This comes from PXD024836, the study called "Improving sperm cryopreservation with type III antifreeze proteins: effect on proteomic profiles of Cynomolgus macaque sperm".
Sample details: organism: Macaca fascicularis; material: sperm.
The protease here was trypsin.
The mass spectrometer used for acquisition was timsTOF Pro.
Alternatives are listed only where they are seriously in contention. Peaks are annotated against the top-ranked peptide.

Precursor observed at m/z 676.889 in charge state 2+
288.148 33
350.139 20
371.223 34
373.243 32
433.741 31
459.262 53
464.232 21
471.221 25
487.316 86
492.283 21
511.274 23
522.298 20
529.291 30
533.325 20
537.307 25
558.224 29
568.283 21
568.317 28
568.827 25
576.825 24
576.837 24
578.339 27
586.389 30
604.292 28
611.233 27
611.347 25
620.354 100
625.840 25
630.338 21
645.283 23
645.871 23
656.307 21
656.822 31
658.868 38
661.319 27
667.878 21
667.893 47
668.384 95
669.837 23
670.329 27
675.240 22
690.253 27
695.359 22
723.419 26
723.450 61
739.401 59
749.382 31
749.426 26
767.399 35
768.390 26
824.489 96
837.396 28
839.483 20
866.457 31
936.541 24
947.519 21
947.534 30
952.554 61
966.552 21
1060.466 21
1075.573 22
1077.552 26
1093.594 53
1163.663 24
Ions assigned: y4 487.316, y5 586.389, y6 723.450, y7 824.489, y8 952.554, y9²⁺ 533.325, y10²⁺ 576.837, y11²⁺ 620.354, b3 288.148, b5 529.291, b6 630.338, b7 767.399, b8 866.457, b8²⁺ 433.741, b10 1093.594, y3-NH3 371.223, y10-NH3²⁺ 568.317, y11-H2O²⁺ 611.347, b7-H2O 749.382, b9-H2O 947.534, b10-H2O 1075.573, a7 739.401, precursor-H2O²⁺ 667.893, precursor-NH3²⁺ 668.384
Top hit: LSSLQTHVVQLK - 99%
Modified residues: none | Chemical formula: C60H105N17O18 | Share of listed intensity explained: 52% | Bonds covered: 9 of 11 | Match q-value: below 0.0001 | Order not fixed by the main ion series: V9-Q10, L11-K12